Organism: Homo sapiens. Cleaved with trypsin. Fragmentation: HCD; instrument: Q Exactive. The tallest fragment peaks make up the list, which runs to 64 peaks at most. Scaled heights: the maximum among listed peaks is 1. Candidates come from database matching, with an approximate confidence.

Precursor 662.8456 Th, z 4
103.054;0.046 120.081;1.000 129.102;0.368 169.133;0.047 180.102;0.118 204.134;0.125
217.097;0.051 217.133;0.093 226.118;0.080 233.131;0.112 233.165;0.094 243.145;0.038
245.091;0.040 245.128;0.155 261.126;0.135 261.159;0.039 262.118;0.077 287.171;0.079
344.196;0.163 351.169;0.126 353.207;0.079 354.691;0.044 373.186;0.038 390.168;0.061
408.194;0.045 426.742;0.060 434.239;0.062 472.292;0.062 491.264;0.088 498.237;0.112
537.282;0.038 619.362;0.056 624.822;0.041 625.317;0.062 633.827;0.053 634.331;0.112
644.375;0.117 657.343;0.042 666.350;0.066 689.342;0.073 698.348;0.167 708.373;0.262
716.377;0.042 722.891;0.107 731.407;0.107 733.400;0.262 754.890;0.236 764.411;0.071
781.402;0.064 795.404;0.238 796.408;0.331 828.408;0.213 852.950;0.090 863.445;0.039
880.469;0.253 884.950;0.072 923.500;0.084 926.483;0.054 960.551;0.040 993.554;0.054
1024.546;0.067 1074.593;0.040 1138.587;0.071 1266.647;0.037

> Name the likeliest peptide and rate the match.
FNKPFVFLM(+15.99)IEQNTKSPLFM(+15.99)GK, probability 0.99

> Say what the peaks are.
204.134 = y2, 351.169 = y3, 498.237 = y4, 708.373 = y6, 354.691 = y6++, 795.404 = y7, 923.500 = y8, 1024.546 = y9, 1138.587 = y10, 1266.647 = y11, 633.827 = y11++, 698.348 = y12++, 754.890 = y13++, 828.408 = y14++, 884.950 = y15++, 262.118 = b2, 634.331 = b5, 733.400 = b6, 880.469 = b7, 993.554 = b8, 129.102 = y1-H2O, 287.171 = y3-CH4SO, 434.239 = y4-CH4SO, 644.375 = y6-CH4SO, 731.407 = y7-CH4SO, 960.551 = y9-CH4SO, 1074.593 = y10-CH4SO, 624.822 = y11-H2O++, 625.317 = y11-NH3++, 666.350 = y12-CH4SO++, 689.342 = y12-H2O++, 722.891 = y13-CH4SO++, 796.408 = y14-CH4SO++, 852.950 = y15-CH4SO++, 245.091 = b2-NH3, 373.186 = b3-NH3, 716.377 = b6-NH3, 217.133 = int. PF-CO, 233.131 = int. LM(+15.99)-CO, 233.165 = int. FL-CO, 243.145 = int. NK, 245.128 = int. PF, 261.126 = int. LM(+15.99), 261.159 = int. FL, 344.196 = int. PFV, 390.168 = int. M(+15.99)IE, 408.194 = int. FLM(+15.99), 472.292 = int. KPFV, 491.264 = int. PFVF, 120.081 = imm(F)

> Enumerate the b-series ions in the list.
b2, b5, b6, b7 and b8.

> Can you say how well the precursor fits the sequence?
The theoretical value, m/z 662.8458, yields a relative error of -0.4 ppm.

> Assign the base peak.
It is imm(F) at m/z 120.081: the immonium ion of phenylalanine.

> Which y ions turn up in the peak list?
y2, y3, y4, y6, y7, y8, y9, y10, y11, y12, y13, y14 and y15.